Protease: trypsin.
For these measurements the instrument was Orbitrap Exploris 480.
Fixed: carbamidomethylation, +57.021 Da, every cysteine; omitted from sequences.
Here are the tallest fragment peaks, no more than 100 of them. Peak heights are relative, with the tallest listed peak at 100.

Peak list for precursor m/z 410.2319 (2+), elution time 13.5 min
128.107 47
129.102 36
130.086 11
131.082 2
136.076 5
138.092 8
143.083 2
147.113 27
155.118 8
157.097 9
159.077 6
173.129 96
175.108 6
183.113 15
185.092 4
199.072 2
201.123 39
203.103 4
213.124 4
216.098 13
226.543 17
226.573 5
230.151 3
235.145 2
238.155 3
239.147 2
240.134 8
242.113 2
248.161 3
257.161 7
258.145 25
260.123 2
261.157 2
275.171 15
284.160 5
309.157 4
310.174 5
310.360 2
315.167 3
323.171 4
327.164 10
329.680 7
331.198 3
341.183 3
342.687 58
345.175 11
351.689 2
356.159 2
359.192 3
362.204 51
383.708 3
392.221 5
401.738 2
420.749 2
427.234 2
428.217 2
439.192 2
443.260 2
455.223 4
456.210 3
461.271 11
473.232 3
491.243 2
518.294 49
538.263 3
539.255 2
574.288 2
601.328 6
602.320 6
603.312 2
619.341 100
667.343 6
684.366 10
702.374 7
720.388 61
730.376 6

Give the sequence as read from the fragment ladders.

The precursor is at m/z 410.2319, its charge is 2+, and its neutral mass is 818.449 Da.

From a start of water plus a proton (19.018), the y ions read from the C-terminal end:
y1 147.113: +128.095 = K
y2 275.171: +128.058 = Q
y3 362.204: +87.033 = S
y4 461.271: +99.067 = V
y5 518.294: +57.023 = G
y6 619.341: +101.047 = T
y7 720.388: +101.047 = T
From the final y ion to the full peptide (MH+): 99.07 = V

With a proton (1.007) as the starting point, the b ladder from the N-terminus reads:
b2 201.123: +200.116 = a mass that would fit L/I + S, or T + V
b4 359.192: +158.069 = a mass that would fit A + S, or G + T

Peptide: VTTGVSQK | calculated mass: 818.450 Da.

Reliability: secure, 99%
Peaks accounted for:
129.10 y1-H2O
130.09 y1-NH3
131.08 TG-CO internal
147.11 y1
157.10 GV internal
159.08 TG internal
173.13 a2
175.11 TT-CO internal
183.11 b2-H2O
185.09 TT-H2O internal
201.12 b2
203.10 TT internal
216.10 SQ internal
242.11 TTG-H2O internal
257.16 y2-H2O
258.15 y2-NH3
260.12 TTG internal
275.17 y2
284.16 b3-H2O
310.17 y6++
315.17 VSQ internal
331.20 a4
341.18 b4-H2O
345.18 y3-NH3
351.69 y7-H2O++
359.19 b4
362.20 y3
443.26 y4-H2O
461.27 y4
518.29 y5
601.33 y6-H2O
602.32 y6-NH3
619.34 y6
702.37 y7-H2O
720.39 y7